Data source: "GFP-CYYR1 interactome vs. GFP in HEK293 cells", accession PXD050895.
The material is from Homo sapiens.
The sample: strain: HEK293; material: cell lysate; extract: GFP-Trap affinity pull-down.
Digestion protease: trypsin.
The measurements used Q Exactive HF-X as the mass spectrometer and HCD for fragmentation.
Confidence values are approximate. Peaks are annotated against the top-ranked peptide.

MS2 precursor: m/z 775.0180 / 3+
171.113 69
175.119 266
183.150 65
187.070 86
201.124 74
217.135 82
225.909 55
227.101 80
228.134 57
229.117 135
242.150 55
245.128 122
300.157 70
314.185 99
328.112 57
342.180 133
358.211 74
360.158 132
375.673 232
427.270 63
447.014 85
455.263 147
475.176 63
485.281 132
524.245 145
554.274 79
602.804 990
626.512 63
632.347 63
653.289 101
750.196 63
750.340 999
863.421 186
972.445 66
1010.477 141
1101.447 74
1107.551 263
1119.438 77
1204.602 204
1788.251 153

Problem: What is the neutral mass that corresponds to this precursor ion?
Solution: Applying (m/z − 1.00728) × 3 yields 2322.032 Da.

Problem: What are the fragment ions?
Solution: 175.119 = y1 +R | 524.245 = y4 +SFD | 653.289 = y5 +E | 750.340 = y6 +P | 375.673 = y6^2+ | 863.421 = y7 +L | 1010.477 = y8 +F | 1107.551 = y9 +P | 554.274 = y9^2+ | 1204.602 = y10 +P | 602.804 = y10^2+ | 229.117 = b2 +LD | 360.158 = b3 +M | 1119.438 = b10 | 1101.447 = b10-H2O | 201.124 = a2 | 187.070 = int EG | 227.101 = int EP | 245.128 = int PF | 342.180 = int PPF | 358.211 = int PFL | 455.263 = int PPFL

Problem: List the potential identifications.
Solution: LDMVEDTEGEPPFLPESFDR [0.99]

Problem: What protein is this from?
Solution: tRNA (cytosine(72)-C(5))-methyltransferase NSUN6 (NSUN6, Q8TEA1), residues 300 to 319.

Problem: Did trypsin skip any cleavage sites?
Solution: None present.